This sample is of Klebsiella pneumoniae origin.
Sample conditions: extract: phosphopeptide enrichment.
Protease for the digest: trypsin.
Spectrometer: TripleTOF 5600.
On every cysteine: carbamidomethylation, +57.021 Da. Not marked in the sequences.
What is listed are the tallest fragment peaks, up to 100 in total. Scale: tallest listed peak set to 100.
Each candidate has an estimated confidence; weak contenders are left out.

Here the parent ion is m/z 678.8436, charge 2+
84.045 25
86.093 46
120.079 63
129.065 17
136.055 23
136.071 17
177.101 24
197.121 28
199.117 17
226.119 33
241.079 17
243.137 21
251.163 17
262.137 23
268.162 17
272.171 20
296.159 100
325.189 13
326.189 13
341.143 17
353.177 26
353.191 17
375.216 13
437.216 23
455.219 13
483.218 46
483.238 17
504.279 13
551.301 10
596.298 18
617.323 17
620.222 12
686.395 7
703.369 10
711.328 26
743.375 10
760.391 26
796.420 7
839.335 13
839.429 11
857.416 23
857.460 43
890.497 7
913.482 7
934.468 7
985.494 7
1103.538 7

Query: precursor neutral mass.
Evaluating 2 × (m/z − 1.00728) gives 1355.673 Da.

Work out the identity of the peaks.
[(84.045, "a1"), (86.093, "L/I immonium"), (120.079, "F immonium"), (226.119, "int. PGA"), (262.137, "y2"), (268.162, "a3"), (296.159, "b3"), (353.177, "b4"), (375.216, "y3"), (483.218, "b5-NH3"), (596.298, "int. PGAQEI"), (703.369, "y6"), (760.391, "y7"), (839.429, "y8-H2O"), (857.416, "y8")]

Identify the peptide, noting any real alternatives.
1. [-17.0265]-QIAGFPGAQEIDK (prob. 99%)

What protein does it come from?
Glutamate dehydrogenase (IE987_14460, A0A927DN20), residues 275 to 287; number of other genes with the same peptide: 4.